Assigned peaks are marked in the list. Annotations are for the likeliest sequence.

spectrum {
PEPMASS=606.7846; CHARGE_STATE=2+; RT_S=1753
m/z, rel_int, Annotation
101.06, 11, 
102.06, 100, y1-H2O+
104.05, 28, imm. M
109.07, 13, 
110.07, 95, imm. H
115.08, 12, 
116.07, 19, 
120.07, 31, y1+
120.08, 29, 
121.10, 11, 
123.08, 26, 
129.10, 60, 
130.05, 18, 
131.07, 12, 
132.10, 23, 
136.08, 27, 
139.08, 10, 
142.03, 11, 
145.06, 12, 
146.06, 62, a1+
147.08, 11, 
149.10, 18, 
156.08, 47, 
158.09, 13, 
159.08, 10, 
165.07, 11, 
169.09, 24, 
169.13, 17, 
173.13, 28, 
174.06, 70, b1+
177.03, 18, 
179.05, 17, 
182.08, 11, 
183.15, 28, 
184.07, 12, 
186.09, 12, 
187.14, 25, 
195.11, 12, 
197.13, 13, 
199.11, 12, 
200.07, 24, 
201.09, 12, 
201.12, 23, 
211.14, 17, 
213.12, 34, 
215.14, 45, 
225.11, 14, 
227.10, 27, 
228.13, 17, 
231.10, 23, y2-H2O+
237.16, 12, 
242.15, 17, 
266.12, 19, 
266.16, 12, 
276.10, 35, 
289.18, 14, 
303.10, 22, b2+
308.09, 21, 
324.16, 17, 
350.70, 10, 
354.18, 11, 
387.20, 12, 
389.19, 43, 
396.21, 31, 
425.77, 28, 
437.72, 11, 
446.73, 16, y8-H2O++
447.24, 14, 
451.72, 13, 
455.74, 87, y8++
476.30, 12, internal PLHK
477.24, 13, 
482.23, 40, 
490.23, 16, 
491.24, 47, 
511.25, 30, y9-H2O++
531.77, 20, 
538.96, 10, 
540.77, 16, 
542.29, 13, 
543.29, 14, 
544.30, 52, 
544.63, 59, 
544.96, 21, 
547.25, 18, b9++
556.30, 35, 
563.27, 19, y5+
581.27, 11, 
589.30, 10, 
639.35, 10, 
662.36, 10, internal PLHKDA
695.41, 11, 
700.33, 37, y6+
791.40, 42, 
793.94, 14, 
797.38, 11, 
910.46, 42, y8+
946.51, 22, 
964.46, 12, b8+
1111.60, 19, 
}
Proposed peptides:
- (ac)-MEPLHKDAET (confidence 0.99)
Chemical formula: C51H81N13O19S | Mass error: +4.5 ppm | Intensity explained: 30% | Bonds covered: 6 of 9 | From protein: Protein stum homolog (Stum, Q0VBF8) | Protein positions: 1-10 | Species: Mus musculus | Precursor neutral mass: 1211.555 Da

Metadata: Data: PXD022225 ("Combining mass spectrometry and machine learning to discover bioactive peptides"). Biological source: Mus musculus. No protease digestion was performed before the peptides were measured. Fragmentation: HCD.